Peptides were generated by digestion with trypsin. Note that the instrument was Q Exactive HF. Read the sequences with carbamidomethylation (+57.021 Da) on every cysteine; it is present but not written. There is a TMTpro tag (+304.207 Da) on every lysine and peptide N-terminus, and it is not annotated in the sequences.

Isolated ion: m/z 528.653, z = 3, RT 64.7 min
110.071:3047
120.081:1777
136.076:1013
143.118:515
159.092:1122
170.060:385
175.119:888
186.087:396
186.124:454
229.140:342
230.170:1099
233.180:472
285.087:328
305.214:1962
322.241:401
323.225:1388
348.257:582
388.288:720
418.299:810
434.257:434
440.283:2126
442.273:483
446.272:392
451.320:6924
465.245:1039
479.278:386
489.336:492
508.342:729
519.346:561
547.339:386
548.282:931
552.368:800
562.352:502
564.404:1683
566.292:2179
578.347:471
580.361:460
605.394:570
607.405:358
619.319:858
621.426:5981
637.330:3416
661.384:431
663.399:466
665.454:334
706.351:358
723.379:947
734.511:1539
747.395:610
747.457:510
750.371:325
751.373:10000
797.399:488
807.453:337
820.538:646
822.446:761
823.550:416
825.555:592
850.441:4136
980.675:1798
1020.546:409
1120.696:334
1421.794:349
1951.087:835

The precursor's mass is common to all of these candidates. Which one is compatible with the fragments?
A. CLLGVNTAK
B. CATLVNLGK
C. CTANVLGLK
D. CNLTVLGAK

C fits best. Matched b and y ions: 2 for A, 5 for B, 10 for C and 2 for D.

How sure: secure
Fragment assignments: 751.37 b4, 451.32 y1, 621.43 y3, 850.44 b5, 637.33 b3, 566.29 b2, 305.21 whole tag, 564.40 y2, 734.51 y4, 465.25 b1, 723.38 a4, 548.28 b2-H2O, 619.32 b3-H2O, 822.45 a5, 1020.55 b7, 186.09 int(AN)